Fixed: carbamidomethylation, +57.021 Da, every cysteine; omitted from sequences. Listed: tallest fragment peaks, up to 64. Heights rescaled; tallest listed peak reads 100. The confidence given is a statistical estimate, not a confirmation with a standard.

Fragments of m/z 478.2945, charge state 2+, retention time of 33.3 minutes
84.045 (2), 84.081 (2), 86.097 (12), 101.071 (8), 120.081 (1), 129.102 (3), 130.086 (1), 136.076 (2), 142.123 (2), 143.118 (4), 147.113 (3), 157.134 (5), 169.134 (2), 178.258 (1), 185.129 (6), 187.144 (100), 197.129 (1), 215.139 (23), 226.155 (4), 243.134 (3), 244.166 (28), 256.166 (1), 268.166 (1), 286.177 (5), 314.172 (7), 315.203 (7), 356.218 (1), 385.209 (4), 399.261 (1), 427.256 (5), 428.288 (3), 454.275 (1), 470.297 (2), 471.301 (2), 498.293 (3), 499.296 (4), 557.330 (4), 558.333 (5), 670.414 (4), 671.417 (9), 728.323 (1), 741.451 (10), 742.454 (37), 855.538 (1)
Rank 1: TLALELAPK
Est. probability: 0.99
Close rivals: none close
Modified residues: none; Chemical formula: C44H78N10O13; Calculated mass: 954.5750 Da; Error: -0.6 ppm; Matched intensity: 73%; Bond coverage: 7 of 8; Source protein: Dehydrogenase/reductase SDR family member 2, mitochondrial (DHRS2, Q13268); Species: Homo sapiens; Residues whose order the peaks leave open: T1-L2
Assignments:
  84.045 Imm-E-H2O
  84.081 Imm-K-NH3
  86.097 Imm-L/I
  129.102 y1-H2O
  130.086 y1-NH3
  147.113 y1
  157.134 int(LA-CO)
  185.129 int(LA)
  187.144 a2
  197.129 b2-H2O
  215.139 b2
  226.155 y2-H2O
  243.134 int(LE)
  244.166 y2
  268.166 b3-H2O
  286.177 b3
  314.172 int(ALE)
  315.203 y3
  356.218 int(LEL)
  399.261 b4
  427.256 int(LALE)
  428.288 y4
  557.330 y5
  670.414 y6
  741.451 y7

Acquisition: Organism(s): Homo sapiens. Sample conditions: material: cell lysate affinity pull-down; extract: anti-HA pull-down. Enzymatic digestion was performed using trypsin. Data were collected with HCD fragmentation on Orbitrap Fusion Lumos.